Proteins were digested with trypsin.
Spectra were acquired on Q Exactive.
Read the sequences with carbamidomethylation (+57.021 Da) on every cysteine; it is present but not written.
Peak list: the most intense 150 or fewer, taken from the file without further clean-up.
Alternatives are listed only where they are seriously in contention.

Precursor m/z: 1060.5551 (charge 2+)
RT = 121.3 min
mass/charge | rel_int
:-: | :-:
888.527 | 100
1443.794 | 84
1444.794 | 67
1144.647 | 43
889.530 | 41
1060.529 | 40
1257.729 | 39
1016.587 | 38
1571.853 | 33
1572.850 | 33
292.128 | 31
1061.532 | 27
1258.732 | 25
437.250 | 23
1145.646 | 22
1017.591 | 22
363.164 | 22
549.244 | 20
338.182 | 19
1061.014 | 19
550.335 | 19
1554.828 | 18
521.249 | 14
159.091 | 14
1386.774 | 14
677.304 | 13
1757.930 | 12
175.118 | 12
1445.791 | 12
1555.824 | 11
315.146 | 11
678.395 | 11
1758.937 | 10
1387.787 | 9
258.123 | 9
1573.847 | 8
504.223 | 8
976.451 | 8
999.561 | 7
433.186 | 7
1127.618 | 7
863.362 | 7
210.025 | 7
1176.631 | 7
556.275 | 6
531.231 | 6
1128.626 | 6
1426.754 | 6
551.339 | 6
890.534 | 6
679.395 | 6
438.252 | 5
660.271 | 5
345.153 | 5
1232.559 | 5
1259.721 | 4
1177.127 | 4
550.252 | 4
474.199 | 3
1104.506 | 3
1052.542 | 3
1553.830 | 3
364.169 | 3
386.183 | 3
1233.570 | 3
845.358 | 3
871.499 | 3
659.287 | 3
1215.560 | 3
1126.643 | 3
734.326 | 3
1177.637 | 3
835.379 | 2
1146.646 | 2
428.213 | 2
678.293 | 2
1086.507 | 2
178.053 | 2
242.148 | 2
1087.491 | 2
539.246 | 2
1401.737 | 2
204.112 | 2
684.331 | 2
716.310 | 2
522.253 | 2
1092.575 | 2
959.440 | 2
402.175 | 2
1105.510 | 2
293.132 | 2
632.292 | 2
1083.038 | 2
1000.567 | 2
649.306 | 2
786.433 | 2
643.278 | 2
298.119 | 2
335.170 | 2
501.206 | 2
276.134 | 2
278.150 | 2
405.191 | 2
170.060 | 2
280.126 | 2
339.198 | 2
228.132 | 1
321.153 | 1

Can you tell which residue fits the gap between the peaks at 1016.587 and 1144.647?
The distance between the peaks is 128.060, which fits the residue mass of glutamine (Q), 128.059.

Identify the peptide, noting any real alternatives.
SGFAWQGELQQPLQIVYR
Match probability: 0.99

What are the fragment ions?
175.118 [y1], 338.182 [y2], 437.250 [y3], 550.335 [y4], 678.395 [y5], 888.527 [y7], 1016.587 [y8], 1144.647 [y9], 1257.729 [y10], 1386.774 [y11], 1443.794 [y12], 1571.853 [y13], 786.433 [y13^2], 1757.930 [y14], 292.128 [b3], 363.164 [b4], 549.244 [b5], 677.304 [b6], 734.326 [b7], 863.362 [b8], 976.451 [b9], 1104.506 [b10], 1232.559 [b11], 321.153 [y2-NH3], 871.499 [y7-NH3], 999.561 [y8-NH3], 1127.618 [y9-NH3], 1426.754 [y12-NH3], 1553.830 [y13-H2O], 1554.828 [y13-NH3], 345.153 [b4-H2O], 531.231 [b5-H2O], 659.287 [b6-H2O], 660.271 [b6-NH3], 716.310 [b7-H2O], 845.358 [b8-H2O], 1086.507 [b10-H2O], 1087.491 [b10-NH3], 335.170 [a4], 521.249 [a5], 649.306 [a6], 242.148 [int(LQ)], 258.123 [int(AW)], 276.134 [int(GFA)], 315.146 [int(WQ)], 386.183 [int(AWQ)], 405.191 [int(FAW)], 428.213 [int(QGEL)], 501.206 [int(WQGE)], 159.091 [Imm-W], 293.132 [b3 13C], 364.169 [b4 13C], 438.252 [y3 13C], 522.253 [a5 13C], 550.252 [b5 13C], 551.339 [y4 13C], 679.395 [y5 13C], 889.530 [y7 13C], 890.534 [y7 13C2], 1000.567 [y8-NH3 13C], 1017.591 [y8 13C], 1105.510 [b10 13C], 1128.626 [y9-NH3 13C], 1145.646 [y9 13C], 1146.646 [y9 13C2], 1233.570 [b11 13C], 1258.732 [y10 13C], 1387.787 [y11 13C], 1444.794 [y12 13C], 1445.791 [y12 13C2], 1555.824 [y13-NH3 13C], 1572.850 [y13 13C], 1573.847 [y13 13C2], 1758.937 [y14 13C]

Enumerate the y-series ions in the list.
y1, y2, y3, y4, y5, y7, y8, y9, y10, y11, y12, y13 and y14.

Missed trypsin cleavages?
None.

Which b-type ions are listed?
b3, b4, b5, b6, b7, b8, b9, b10 and b11.